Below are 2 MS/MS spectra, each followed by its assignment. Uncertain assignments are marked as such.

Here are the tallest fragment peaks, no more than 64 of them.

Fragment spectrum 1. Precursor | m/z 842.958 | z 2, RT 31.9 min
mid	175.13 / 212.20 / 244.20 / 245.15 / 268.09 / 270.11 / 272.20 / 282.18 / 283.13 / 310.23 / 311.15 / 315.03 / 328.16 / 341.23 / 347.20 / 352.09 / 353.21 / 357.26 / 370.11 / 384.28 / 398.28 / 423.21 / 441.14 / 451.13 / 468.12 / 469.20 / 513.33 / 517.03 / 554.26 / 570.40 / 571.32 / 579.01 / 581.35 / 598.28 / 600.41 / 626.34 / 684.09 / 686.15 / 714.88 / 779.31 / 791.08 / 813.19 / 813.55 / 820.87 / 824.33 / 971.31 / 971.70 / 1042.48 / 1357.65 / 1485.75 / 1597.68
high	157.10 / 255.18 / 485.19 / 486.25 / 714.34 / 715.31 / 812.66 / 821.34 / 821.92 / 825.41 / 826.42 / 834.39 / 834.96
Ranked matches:
#1 (carb)-RKTTLAPNTQTASPR (0.80)
#2 another sequence or form (0.20)
Neutral mass: 1683.901 Da
Assigned peaks: [(157.10, "y1-H2O"), (175.13, "y1"), (255.18, "y2-NH3"), (272.20, "y2"), (310.23, "b2-H2O"), (311.15, "b2-NH3"), (328.16, "b2"), (341.23, "y3-H2O"), (486.25, "y9²⁺"), (513.33, "b4-NH3 or y5-H2O"), (626.34, "b5-NH3"), (714.34, "b6"), (834.39, "p-H2O²⁺"), (971.31, "y9"), (1042.48, "y10"), (1357.65, "y13"), (1485.75, "y14")]

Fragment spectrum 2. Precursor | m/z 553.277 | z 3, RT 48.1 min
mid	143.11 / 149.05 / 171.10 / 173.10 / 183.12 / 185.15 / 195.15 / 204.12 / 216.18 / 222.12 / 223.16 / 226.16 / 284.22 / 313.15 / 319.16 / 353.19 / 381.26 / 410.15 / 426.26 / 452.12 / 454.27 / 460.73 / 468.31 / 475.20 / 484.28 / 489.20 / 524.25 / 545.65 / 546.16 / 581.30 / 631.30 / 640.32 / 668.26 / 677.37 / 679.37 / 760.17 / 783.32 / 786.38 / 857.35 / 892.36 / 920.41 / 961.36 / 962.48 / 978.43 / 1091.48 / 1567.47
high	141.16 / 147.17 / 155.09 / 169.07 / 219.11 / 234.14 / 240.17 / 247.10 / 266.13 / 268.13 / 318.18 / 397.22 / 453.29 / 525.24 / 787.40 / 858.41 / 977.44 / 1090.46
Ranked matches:
#1 (carb)-EKPAVLGHDEAAYSK (0.50)
#2 another sequence or form (0.50)
Neutral mass: 1656.809 Da
Assigned peaks: [(147.17, "y1"), (173.10, "b1"), (216.18, "y2-H2O"), (234.14, "y2"), (381.26, "b3-NH3"), (397.22, "y3"), (453.29, "y13³⁺"), (460.73, "y8²⁺"), (468.31, "y4"), (489.20, "y9²⁺"), (545.65, "y10²⁺"), (631.30, "b12²⁺ or y12²⁺"), (668.26, "y6"), (679.37, "y13²⁺"), (783.32, "y7"), (858.41, "b8-NH3"), (920.41, "y8"), (977.44, "y9"), (978.43, "y9 13C"), (1090.46, "y10"), (1091.48, "y10 13C")]

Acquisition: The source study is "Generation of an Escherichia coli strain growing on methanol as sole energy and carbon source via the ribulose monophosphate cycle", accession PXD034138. This sample is of Escherichia coli origin. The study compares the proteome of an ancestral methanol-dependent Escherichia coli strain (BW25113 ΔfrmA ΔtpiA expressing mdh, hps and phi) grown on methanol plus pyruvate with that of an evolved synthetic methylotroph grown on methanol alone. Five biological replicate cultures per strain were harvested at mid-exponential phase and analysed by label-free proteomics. The sample: material: cells. The proteins were cleaved with trypsin. Tandem mass spectra were obtained on Orbitrap Fusion Lumos. Low-resolution MS/MS; allow 0.5 m/z on fragment masses.